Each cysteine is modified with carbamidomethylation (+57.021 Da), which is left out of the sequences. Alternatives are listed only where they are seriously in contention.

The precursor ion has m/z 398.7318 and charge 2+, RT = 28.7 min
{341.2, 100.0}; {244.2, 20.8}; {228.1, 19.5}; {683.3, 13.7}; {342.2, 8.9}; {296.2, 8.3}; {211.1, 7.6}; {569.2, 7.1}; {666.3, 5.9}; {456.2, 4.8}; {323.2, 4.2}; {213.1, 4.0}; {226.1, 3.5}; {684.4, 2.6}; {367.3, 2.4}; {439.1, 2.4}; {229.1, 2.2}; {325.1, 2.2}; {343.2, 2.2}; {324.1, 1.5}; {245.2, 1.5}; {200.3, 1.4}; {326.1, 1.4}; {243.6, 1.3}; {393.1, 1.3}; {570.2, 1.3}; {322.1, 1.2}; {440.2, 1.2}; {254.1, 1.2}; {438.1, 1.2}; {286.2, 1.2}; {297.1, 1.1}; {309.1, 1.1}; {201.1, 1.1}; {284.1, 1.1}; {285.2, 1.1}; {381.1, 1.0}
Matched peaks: y2 +PK at 244.2, y5 +LDP at 569.2, y6 +N at 683.3, b2 +LN at 228.1, y2-18 at 226.1, y6-17 at 666.3, b2-17 at 211.1, y3 or b3 at 341.2, y5+i at 570.2, y6+i at 684.4
Best candidate: LNLDPPK, 99%
Chemical formula: C36H61N9O11
Theoretical neutral mass: 795.4491 Da
Mass error: -0.0 ppm
Taxon: Bacillus subtilis
Residues the ladder does not order: L3-P5, P6-K7

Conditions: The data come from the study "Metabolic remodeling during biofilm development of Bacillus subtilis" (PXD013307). Organism: Bacillus subtilis subsp. subtilis NCIB 3610 = ATCC 6051 = DSM 10. Experimental condition: strain: NCIB 3610; material: pellicle biofilm cells; time: 28 h. Proteins were subjected to digestion with trypsin. MS/MS fragmentation: HCD. Expect fragment mass errors of up to 0.5 m/z.